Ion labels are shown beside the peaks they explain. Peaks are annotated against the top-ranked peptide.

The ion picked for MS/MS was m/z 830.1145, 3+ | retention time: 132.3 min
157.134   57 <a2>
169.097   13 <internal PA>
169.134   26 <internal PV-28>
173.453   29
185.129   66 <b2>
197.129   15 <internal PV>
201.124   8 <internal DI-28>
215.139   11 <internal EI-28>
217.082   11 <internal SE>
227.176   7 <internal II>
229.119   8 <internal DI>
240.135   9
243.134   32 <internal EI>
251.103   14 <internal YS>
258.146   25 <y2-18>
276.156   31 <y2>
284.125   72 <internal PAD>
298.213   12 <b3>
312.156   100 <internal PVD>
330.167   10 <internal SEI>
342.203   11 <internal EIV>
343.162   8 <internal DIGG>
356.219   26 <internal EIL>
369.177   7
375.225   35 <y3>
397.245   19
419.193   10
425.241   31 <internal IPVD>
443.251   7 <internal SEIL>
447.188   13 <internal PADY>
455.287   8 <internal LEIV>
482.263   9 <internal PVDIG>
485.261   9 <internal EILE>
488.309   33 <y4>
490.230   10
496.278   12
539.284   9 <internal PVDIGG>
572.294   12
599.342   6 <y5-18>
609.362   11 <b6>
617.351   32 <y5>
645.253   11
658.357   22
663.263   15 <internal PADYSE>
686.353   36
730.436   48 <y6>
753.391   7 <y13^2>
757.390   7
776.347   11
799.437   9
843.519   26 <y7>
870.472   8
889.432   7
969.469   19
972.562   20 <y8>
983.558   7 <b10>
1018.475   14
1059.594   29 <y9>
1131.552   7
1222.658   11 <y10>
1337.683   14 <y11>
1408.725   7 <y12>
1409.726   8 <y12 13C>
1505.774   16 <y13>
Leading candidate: AIIPVDIGGFPADYSEILEIVEK [confident, 99%]
Modified residues: none
Formula: C116H182N24O36
Cleavages seen: 15 of 22
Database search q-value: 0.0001
Protein: DegT/DnrJ/EryC1/StrS aminotransferase family protein (HMPREF0397_1958, D5RFH3)
Residues: 131-153
Organism: Fusobacterium nucleatum
Precursor neutral mass: 2487.322 Da
Order not fixed by the main ion series: A1-I2, P4-D6, I7-F10, E22-K23

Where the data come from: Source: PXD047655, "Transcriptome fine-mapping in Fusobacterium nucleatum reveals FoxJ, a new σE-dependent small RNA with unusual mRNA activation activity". Sample organism: Fusobacterium nucleatum subsp. nucleatum ATCC 23726. Recorded for this sample: strain: ATCC 23726; material: cells; genome: NZ_CP028109.1. The enzyme used for digestion was trypsin. Fragmentation: HCD; instrument: Orbitrap Fusion.